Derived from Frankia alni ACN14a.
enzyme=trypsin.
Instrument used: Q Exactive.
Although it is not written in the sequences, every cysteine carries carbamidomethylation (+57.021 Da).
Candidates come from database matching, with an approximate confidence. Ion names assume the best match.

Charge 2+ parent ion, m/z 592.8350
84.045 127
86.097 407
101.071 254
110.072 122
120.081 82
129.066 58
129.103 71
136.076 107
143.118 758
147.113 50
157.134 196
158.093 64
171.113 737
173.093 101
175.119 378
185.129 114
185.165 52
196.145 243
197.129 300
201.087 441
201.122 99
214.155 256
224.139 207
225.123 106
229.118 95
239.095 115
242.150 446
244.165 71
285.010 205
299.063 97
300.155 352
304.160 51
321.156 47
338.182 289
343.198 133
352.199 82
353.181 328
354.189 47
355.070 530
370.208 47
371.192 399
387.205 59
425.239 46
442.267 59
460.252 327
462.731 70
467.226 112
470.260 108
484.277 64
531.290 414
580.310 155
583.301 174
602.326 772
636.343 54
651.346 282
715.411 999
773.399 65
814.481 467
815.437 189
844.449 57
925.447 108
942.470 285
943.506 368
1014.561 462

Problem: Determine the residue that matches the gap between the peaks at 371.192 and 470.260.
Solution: A residue mass of 99.068, that of valine (V), matches the observed gap of 99.068.

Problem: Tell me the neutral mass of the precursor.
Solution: 1183.655 Da, where the mass equals 2 times (m/z − 1.00728).

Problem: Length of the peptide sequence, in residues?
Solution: Its length is 12 residues.

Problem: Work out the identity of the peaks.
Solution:
ion	m/z
immonium E-H2O	84.045
immonium L/I	86.097
internal AG-CO	101.071
internal AG	129.066
a2	143.118
internal IA-CO	157.134
y1-NH3	158.093
b2	171.113
internal AE-CO	173.093
y1	175.119
internal IA	185.129
internal AE	201.087
internal EV-CO	201.122
a3	214.155
b3-H2O	224.139
internal EV	229.118
b3	242.150
internal VAE	300.155
y2	304.160
a4	343.198
b4-H2O	353.181
b4	371.192
a5	442.267
y4	460.252
b5	470.260
y5	531.290
y6	602.326
y7	715.411
y8	814.481
y10	1014.561

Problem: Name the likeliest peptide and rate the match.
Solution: AVAEVIAAGVER 99%
Likely co-fragmented peptide: QLQYALEYR, 2+, precursor 592.31. Ions: y2 338.182, b3 370.208, y3 467.226, y4 580.310, y5 651.346, y7 942.470